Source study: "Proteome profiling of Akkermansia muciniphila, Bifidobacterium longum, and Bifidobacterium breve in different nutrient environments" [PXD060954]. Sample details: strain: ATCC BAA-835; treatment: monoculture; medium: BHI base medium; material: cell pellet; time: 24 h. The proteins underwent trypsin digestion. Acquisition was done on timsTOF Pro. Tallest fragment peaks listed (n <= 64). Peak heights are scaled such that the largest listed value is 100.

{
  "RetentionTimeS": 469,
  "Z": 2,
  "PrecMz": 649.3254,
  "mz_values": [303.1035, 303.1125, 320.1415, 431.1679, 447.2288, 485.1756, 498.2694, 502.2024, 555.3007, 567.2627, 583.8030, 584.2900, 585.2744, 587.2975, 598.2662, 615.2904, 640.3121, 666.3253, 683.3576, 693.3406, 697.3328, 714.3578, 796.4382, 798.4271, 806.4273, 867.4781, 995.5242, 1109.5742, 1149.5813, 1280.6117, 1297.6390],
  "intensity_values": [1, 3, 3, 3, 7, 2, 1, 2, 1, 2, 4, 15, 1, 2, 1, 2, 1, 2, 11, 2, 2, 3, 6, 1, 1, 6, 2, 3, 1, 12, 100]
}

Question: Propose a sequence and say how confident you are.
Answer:
#1 MGNQALVHGSQR	0.99

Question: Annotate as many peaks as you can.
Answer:
| m/z | ion |
|---|---|
| 1297.6390 | prec |
| 584.2900 | y5 |
| 683.3576 | y6 |
| 447.2288 | y4 |
| 867.4781 | y8 |
| 796.4382 | y7 |
| 583.8030 | y11 2+ |
| 431.1679 | b4 |
| 1109.5742 | y10 |
| 303.1125 | b3 |
| 714.3578 | b7 |
| 485.1756 | b5-NH3 |
| 697.3328 | b7-NH3 |
| 995.5242 | y9 |
| 502.2024 | b5 |
| 587.2975 | a6 |
| 567.2627 | y5-NH3 |
| 615.2904 | b6 |
| 666.3253 | y6-NH3 |
| 598.2662 | b6-NH3 |
| 498.2694 | y9 2+ |
| 1149.5813 | y11-NH3 |
| 555.3007 | y10 2+ |
| 640.3121 | prec-H2O 2+ |